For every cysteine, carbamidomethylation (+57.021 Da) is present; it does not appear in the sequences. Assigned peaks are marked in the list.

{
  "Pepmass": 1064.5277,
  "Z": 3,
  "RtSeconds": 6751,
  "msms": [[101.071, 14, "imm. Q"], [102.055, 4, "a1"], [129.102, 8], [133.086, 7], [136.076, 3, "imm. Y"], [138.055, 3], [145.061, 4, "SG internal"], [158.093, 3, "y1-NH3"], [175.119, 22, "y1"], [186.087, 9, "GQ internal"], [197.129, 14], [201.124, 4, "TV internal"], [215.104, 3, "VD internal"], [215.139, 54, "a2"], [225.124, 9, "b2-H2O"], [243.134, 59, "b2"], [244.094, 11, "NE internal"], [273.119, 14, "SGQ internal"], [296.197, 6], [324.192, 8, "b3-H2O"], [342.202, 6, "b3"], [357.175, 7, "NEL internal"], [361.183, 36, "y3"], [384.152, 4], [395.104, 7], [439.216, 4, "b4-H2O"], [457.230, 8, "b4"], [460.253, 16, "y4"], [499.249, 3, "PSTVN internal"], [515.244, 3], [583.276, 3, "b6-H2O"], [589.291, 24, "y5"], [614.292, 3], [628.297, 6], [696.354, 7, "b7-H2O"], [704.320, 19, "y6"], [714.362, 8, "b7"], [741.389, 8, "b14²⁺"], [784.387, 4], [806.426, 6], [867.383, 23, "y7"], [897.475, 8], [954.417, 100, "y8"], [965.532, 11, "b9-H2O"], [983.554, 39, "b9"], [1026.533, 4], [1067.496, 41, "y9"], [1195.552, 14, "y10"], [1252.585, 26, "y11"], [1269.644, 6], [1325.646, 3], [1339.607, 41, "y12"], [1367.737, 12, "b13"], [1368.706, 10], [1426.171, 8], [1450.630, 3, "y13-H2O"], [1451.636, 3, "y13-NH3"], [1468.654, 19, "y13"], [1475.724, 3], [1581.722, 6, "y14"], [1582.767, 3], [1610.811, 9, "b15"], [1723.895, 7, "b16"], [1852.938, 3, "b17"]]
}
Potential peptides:
1. ELVDSGILRPSTVNELESGQISYDEVGER, probability 0.99
Modifications: none | Elemental formula: C135H219N37O52 | Calculated monoisotopic mass: 3190.5630 Da | Precursor error: -0.5 ppm | Protein's organism: Homo sapiens | Precursor neutral mass: 3190.561 Da

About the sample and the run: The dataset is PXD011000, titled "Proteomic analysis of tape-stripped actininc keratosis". The sample is from Homo sapiens. Sample details: material: skin stratum corneum (tape strip); clinical group: actinic keratosis lesion. Protein cleavage by trypsin. Instrument: Q Exactive; fragmentation: HCD.